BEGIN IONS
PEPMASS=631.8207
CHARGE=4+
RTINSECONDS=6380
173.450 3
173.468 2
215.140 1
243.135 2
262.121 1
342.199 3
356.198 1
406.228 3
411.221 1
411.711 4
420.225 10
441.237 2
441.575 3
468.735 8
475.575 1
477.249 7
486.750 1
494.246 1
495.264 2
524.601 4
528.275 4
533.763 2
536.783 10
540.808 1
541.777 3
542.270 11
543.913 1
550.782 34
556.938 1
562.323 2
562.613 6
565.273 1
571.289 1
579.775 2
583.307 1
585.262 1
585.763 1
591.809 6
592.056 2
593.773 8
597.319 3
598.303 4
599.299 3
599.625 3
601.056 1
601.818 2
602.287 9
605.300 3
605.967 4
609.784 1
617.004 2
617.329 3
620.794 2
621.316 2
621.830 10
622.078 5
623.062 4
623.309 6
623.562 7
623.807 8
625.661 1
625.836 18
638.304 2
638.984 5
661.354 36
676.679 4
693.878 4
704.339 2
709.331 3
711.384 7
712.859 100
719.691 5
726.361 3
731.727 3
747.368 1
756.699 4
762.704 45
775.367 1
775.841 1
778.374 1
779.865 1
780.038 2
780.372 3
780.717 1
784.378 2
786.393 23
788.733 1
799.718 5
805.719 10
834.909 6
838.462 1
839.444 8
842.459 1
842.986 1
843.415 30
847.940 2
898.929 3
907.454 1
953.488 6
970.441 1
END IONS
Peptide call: LAHEFLQNFCAGNQQNQALLHK
ID confidence: high
Calculated monoisotopic mass: 2523.2441 Da
Matched intensity: 60%
Backbone bonds with an ion: 8 of 21
From protein: Inositol 1,4,5-trisphosphate-gated calcium channel ITPR1 (Itpr1, P11881)
Protein's organism: Mus musculus
Fragment assignments: internal NF 262.121, b6^2 356.198, b7-H2O^2 411.221, b7-NH3^2 411.711, b7^2 420.225, y12^3 441.237, y12^3 13C 441.575, b8-NH3^2 468.735, y13^3 475.575, b8^2 477.249, y14^3 524.601, b9-H2O^2 541.777, b9-NH3^2 542.270, b9^2 550.782, y15^3 562.613, b10-NH3^2 593.773, b5 598.303, b10^2 602.287, y16^3 605.300, y11-NH3^2 617.329, y11^2 625.836, y12^2 661.354, y13-NH3^2 704.339, b6 711.384, y13^2 712.859, y20^3 780.717, y14^2 786.393, y15-NH3^2 834.909, b7 839.444, y15^2 843.415, y16-NH3^2 898.929, b8 953.488

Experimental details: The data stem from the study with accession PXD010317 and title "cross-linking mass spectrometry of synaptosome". Sample origin: Mus musculus. Cross-linking mass spectrometry with the MS-cleavable cross-linker DSSO was used to map protein-protein interactions and complex architecture in synaptosome and microsome fractions from mouse hippocampus and cerebellum. Each preparation was fractionated by strong cation exchange and the later, higher-charged fractions were analysed by LC-MS. Sample details: run type: fraction series; strain: C57BL/6; material: cerebellum; extract: synaptosome fraction; treatment: DSSO cross-linking; fraction: SCX fraction 19. Proteolytic enzyme: trypsin. How were the spectra acquired? On LTQ Orbitrap Elite, using CID.